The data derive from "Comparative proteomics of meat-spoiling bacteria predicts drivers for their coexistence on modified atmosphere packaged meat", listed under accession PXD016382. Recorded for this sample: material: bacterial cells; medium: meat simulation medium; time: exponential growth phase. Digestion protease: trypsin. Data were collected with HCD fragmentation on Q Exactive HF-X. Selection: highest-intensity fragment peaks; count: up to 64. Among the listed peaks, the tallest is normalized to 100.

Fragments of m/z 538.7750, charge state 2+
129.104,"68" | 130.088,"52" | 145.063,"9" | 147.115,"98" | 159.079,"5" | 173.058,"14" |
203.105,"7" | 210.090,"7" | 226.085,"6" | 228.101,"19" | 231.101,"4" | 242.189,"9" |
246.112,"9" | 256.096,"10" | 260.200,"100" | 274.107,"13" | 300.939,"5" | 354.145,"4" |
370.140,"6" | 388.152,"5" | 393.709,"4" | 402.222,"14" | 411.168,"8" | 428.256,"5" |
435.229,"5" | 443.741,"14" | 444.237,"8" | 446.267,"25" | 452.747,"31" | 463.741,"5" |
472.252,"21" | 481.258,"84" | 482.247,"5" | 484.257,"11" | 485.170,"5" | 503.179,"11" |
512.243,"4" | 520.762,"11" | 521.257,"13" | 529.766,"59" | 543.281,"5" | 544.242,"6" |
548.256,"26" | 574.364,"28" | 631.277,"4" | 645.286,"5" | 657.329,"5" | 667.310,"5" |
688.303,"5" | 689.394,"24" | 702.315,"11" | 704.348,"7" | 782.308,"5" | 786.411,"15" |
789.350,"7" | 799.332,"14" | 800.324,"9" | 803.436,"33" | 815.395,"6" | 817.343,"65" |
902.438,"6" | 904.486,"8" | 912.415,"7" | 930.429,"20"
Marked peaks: 129.104 -> y1-H2O; 130.088 -> y1-NH3; 145.063 -> a2; 147.115 -> y1; 159.079 -> int. GT; 173.058 -> b2; 242.189 -> y2-H2O; 246.112 -> a3; 256.096 -> b3-H2O; 260.200 -> y2; 274.107 -> b3; 370.140 -> b4-H2O; 388.152 -> b4; 393.709 -> y7-NH3++; 402.222 -> y7++; 428.256 -> y4-H2O; 443.741 -> y8-H2O++; 444.237 -> y8-NH3++; 446.267 -> y4; 452.747 -> y8++; 472.252 -> y9-H2O++; 481.258 -> y9++; 485.170 -> b5-H2O; 503.179 -> b5; 529.766 -> precursor-H2O++; 574.364 -> y5; 631.277 -> b6; 688.303 -> b7; 689.394 -> y6; 786.411 -> y7-NH3; 789.350 -> a8; 799.332 -> b8-H2O; 800.324 -> b8-NH3; 803.436 -> y7; 817.343 -> b8; 902.438 -> a9; 904.486 -> y8; 912.415 -> b9-H2O; 930.429 -> b9
Rank 1: DGTNDKGEIK, 80% or DGTNDKGELK, 15%
Neutral mass: 1075.535 Da